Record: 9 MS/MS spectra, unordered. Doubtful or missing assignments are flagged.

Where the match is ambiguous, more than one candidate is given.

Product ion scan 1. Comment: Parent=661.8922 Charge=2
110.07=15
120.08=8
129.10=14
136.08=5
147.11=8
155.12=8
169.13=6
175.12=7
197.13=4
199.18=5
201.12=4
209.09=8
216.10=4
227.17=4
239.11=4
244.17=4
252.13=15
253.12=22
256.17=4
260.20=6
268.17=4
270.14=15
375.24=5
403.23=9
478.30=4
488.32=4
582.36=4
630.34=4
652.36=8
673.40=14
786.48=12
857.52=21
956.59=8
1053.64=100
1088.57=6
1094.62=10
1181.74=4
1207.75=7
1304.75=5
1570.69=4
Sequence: (+26)-DKPVALSIVQAR
Reliability: probable, 85%
Runners-up: anything else, outside chance, 15%
Peak assignments: 169.13 PV-28 internal | 175.12 y(1) | 197.13 PV internal | 201.12 LS internal | 252.13 b(2)-18 | 253.12 b(2)-17 | 268.17 PVA internal | 270.14 b(2) | 582.36 y(11)-18^2 | 673.40 y(6) | 786.48 y(7) | 857.52 y(8) | 956.59 y(9) | 1053.64 y(10) | 1181.74 y(11)

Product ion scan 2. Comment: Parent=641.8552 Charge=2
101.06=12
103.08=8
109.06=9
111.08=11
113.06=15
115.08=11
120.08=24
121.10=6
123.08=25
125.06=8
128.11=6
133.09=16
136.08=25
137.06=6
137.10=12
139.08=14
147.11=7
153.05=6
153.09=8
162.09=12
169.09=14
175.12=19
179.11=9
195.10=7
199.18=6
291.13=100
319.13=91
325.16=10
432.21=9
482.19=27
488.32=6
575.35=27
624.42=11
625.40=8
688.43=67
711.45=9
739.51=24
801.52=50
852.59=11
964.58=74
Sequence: (+26)-EYYILSVLTR
Reliability: probable, 90%
Peak assignments: 136.08 immonium Y | 175.12 y(1) | 291.13 a(2) | 319.13 b(2) | 482.19 b(3) | 488.32 y(4) | 575.35 y(5) | 688.43 y(6) | 801.52 y(7) | 964.58 y(8)

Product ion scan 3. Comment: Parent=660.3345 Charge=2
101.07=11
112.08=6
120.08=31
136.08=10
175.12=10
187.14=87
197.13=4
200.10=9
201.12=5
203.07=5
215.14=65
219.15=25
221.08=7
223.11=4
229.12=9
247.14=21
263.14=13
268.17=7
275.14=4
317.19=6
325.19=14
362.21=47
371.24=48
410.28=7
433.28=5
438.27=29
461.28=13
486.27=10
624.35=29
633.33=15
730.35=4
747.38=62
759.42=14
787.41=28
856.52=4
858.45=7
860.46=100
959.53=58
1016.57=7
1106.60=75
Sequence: (+26)-IQGIWYAQLDS
Reliability: uncertain, 40%
Runners-up: anything else, uncertain, 60%
Peak assignments: 101.07 immonium Q | 136.08 immonium Y | 203.07 y(2)-18 | 221.08 y(2) | 268.17 b(2) | 325.19 b(3) | 410.28 a(4) | 438.27 b(4) | 624.35 b(5) | 759.42 a(6) | 787.41 b(6) | 858.45 b(7)

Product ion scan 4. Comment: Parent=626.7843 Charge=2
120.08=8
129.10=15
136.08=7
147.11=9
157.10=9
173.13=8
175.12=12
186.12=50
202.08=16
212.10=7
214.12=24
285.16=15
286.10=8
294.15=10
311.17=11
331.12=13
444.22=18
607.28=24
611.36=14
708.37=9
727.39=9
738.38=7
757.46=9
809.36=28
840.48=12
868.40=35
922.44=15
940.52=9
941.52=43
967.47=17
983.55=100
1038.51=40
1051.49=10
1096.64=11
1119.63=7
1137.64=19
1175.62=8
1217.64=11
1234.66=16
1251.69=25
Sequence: (ac)-AGDVC(cam)FAEVSR
Reliability: outside chance, 30%
Runners-up: anything else, favoured, 70%
Peak assignments: 120.08 immonium F | 175.12 y(1) | 286.10 b(3) | 708.37 y(6) | 868.40 y(7) | 967.47 y(8)

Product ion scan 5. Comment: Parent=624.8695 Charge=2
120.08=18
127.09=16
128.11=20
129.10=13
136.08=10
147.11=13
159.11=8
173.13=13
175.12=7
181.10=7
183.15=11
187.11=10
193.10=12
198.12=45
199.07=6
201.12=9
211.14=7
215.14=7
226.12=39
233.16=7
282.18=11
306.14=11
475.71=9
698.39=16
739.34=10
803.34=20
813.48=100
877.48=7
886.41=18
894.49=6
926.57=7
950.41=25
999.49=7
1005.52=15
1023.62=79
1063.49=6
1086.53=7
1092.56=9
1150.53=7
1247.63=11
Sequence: (+26)-QAPLPQSAGLLK
Reliability: outside chance, 35%
Runners-up: anything else, favoured, 65%
Peak assignments: 127.09 a(1) | 129.10 y(1)-18 | 147.11 y(1) | 183.15 PL-28 internal | 198.12 a(2) | 211.14 PL internal | 226.12 b(2) | 282.18 APL internal | 306.14 b(3)-17 | 813.48 y(8) | 926.57 y(9) | 1023.62 y(10)

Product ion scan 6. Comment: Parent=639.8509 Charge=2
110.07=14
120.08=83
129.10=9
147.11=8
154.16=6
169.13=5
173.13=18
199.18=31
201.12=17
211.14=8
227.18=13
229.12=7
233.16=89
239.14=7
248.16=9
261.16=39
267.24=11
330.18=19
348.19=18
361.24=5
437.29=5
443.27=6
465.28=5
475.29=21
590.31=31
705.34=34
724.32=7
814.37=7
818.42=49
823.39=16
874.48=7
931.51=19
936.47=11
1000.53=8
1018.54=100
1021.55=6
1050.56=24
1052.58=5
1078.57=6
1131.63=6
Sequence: FLSLLDN(deam)NITK
Reliability: probable, 95%
Runners-up: FLSLLDNN(deam)ITK, outside chance, 5%
Peak assignments for the leading candidate: 120.08 immonium F | 129.10 y(1)-18 | 147.11 y(1) | 173.13 LS-28 internal | 199.18 LL-28 internal | 201.12 LS internal | 227.18 LL internal | 229.12 LD internal | 233.16 a(2) | 248.16 y(2) | 261.16 b(2) | 330.18 b(3)-18 | 348.19 b(3) | 361.24 y(3) | 443.27 b(4)-18 | 475.29 y(4) | 590.31 y(5) | 705.34 y(6) | 818.42 y(7) | 931.51 y(8) | 1000.53 y(9)-18 | 1018.54 y(9) | 1131.63 y(10)

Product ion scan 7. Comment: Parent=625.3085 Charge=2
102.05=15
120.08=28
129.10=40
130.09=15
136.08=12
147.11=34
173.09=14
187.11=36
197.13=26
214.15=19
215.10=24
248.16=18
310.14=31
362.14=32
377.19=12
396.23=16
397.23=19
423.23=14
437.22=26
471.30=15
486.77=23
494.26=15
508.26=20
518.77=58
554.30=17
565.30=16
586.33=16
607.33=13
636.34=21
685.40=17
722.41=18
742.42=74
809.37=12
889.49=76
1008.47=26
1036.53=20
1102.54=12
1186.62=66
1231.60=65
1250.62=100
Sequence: QLEDQAAAIM(diox)K
Reliability: probable, 90%
Peak assignments: 102.05 immonium E | 129.10 y(1)-18 | 130.09 y(1)-17 | 147.11 y(1) | 214.15 a(2) | 310.14 y(2) | 423.23 y(3) | 494.26 y(4) | 565.30 y(5) | 636.34 y(6) | 809.37 b(8)-18 | 1008.47 y(9)

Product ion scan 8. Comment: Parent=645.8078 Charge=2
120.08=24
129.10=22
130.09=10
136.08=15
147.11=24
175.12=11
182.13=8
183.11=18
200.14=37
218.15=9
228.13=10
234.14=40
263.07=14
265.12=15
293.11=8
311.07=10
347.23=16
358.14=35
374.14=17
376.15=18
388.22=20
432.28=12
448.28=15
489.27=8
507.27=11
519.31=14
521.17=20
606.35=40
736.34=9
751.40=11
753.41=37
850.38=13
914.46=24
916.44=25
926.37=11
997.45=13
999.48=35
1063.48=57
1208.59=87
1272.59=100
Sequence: QVM(diox)M(ox)FSATLSK
Reliability: probable, 90%
Peak assignments: 120.08 immonium F | 129.10 y(1)-18 | 130.09 y(1)-17 | 147.11 y(1) | 200.14 a(2) | 228.13 b(2) | 234.14 y(2) | 311.07 M(diox)M(ox) internal | 347.23 y(3) | 374.14 b(3)-17 | 448.28 y(4) | 519.31 y(5) | 521.17 b(4)-17 | 606.35 y(6) | 753.41 y(7) | 926.37 b(8)-18 | 999.48 y(9)-64 | 1063.48 y(9)

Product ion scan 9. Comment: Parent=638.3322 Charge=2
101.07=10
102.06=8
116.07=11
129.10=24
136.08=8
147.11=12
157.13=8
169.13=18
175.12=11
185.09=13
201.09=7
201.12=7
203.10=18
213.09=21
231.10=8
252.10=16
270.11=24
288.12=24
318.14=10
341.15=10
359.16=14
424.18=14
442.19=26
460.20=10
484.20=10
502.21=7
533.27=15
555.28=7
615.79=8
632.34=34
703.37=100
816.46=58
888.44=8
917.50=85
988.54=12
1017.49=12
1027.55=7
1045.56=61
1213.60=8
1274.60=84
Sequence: (ac)-TSGATIAVQETR
Reliability: favoured, 65%
Runners-up: anything else, outside chance, 35%
Peak assignments: 101.07 immonium Q | 102.06 immonium E | 116.07 a(1) | 175.12 y(1) | 203.10 a(2) | 213.09 b(2)-18 | 231.10 b(2) | 270.11 b(3)-18 | 288.12 b(3) | 341.15 b(4)-18 | 359.16 b(4) | 442.19 b(5)-18 | 460.20 b(5) | 533.27 y(4) | 555.28 b(6)-18 | 632.34 y(5) | 703.37 y(6) | 816.46 y(7) | 917.50 y(8) | 988.54 y(9) | 1027.55 y(10)-18 | 1045.56 y(10)

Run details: Sample source (organism): Nicotiana benthamiana. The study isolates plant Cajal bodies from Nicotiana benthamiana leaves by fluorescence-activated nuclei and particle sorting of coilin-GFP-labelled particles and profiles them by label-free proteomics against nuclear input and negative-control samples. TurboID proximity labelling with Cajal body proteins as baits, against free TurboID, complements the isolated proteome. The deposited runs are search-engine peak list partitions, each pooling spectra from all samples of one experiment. Proteolysis: trypsin. Note that fragments of known charge are reported as if singly charged.